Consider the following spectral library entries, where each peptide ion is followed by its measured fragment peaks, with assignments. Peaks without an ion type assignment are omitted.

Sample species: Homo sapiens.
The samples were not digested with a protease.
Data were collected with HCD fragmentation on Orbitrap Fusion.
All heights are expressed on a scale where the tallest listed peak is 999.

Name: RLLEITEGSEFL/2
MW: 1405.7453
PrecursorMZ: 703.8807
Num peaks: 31
102.055 92 imm(E)
120.081 664 imm(F)
132.102 74 y1
199.071 41 internal-SE-H2O
217.082 34 internal-SE
279.170 326 y2
383.277 48 b3
419.246 32 b7-H2O 2+
484.324 40 a4
495.293 60 b4-NH3
512.319 196 b4
555.793 99 b10-H2O 2+
564.799 96 b10 2+
597.409 49 a5
625.403 213 b5
638.333 326 b11 2+
681.305 48 y6
694.874 99 p-H2O 2+
708.440 59 b6-H2O
726.450 147 b6
782.356 54 y7
827.498 68 a7
855.493 201 b7
912.513 136 b8
971.550 73 a9
981.535 121 b9-H2O
999.546 149 b9
1100.594 271 a10
1128.587 999 b10
1247.660 37 a11
1275.655 99 b11
Confidence: 99%

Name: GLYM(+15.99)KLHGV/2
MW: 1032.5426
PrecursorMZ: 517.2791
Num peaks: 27
84.080 103 imm(K-NH3)
86.096 546 imm(L/I)
110.071 355 imm(H)
136.075 999 imm(Y)
143.118 934 a2
171.113 169 b2
175.107 93 y2
195.087 93 internal-HG
251.150 111 internal-LH
311.106 55 internal-YM(+15.99)
312.167 473 y3
334.176 84 b3
350.693 49 y6 2+
400.227 192 y7-CH4SO 2+
425.251 119 y4
430.228 106 b7 2+
432.226 319 y7 2+
458.739 54 b8 2+
485.280 331 p-CH4SO 2+
508.273 58 p-H2O 2+
553.346 168 y5
636.383 195 y6-CH4SO
658.392 55 b6-CH4SO
700.381 216 y6
722.391 64 b6
799.446 217 y7-CH4SO
863.444 290 y7
Confidence: 99%

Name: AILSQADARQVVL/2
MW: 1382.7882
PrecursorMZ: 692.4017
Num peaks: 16
157.134 471 a2
185.129 384 b2
201.124 197 internal-LS
231.171 267 y2
298.213 120 b3
527.788 201 b10 2+
577.322 739 b11 2+
626.857 999 b12 2+
685.438 258 y6
800.465 171 y7
871.502 279 y8
999.561 164 y9
1054.565 182 b10
1086.594 480 y10
1153.636 499 b11
1199.680 219 y11
Confidence: 99%

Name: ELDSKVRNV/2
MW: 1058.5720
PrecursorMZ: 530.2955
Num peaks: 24
84.044 125 imm(E-H2O)
84.081 212 imm(K-NH3)
86.096 387 imm(L/I)
88.039 86 imm(D)
102.055 138 a1
215.139 765 a2
216.134 110 internal-SK
225.124 215 b2-H2O
243.134 99 b2
340.151 104 b3-H2O
351.717 197 y6 2+
371.204 98 y3-NH3
388.231 358 y3
409.231 213 y7 2+
462.750 58 b8-H2O 2+
463.242 77 b8-NH3 2+
465.773 145 y8 2+
471.754 274 b8 2+
487.299 544 y4
521.289 999 p-H2O 2+
615.394 242 y5
702.426 613 y6
800.432 88 y7-NH3
817.453 812 y7
Confidence: 99%